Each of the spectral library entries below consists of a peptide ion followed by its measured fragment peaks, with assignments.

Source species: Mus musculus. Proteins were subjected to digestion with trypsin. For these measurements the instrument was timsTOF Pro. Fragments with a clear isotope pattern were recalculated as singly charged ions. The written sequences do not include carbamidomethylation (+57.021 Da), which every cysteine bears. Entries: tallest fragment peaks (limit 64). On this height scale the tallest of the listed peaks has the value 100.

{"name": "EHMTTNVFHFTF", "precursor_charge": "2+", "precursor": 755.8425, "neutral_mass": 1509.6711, "masses": [267.108,398.146,692.325,746.317,795.341,960.424,1012.483,1079.471,1097.484,1113.535,1244.559,1244.578,1327.593,1345.601,1404.667,1474.641,1492.670,1508.770,1510.682], "heights": [2,1,1,1,2,1,2,1,1,1,4,2,1,5,2,1,19,3,100], "label": ["b2","b3","","","b7-H2O","b8","y8","b9-H2O","b9","y9","b10","y10","b11-H2O","b11","","","","","parent"]}
Confidence: 99%

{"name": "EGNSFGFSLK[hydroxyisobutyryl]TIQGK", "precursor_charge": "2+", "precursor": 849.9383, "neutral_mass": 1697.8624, "masses": [332.195,343.121,388.145,445.276,499.195,507.217,517.198,519.204,535.216,546.327,592.247,668.847,721.292,722.281,739.307,760.453,840.934,852.461,873.540,921.407,960.572,1071.439,1107.637,1153.556,1164.665,1311.733,1367.691,1398.759,1512.806,1662.840,1681.850,1682.726,1698.867], "heights": [2,1,1,3,1,1,1,1,3,5,1,1,2,3,3,6,3,1,3,2,10,1,3,2,11,2,1,1,2,2,10,1,100], "label": ["y3","","b4","y4","","","b5-H2O","","b5","y5","b6","","b7-H2O","b7-NH3","b7","y6","parent-H2O(2+)","","y7","b9-H2O","y8","","y9","b10","y10","y11","b12","y12","y13","","","","parent"]}
Confidence: 90%

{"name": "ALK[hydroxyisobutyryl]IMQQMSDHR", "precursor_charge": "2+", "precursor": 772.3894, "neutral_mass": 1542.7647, "masses": [312.177,399.258,512.346,514.237,643.384,763.376,763.917,765.375,901.390,902.406,1032.432,1145.516,1359.649,1518.770,1541.799,1543.768], "heights": [1,5,3,1,1,1,1,1,2,2,7,5,5,2,1,100], "label": ["y2","b3","b4","y4","b5","parent-H2O(2+)","","","y7","","y8","y9","y10","","","parent"]}
Confidence: 90%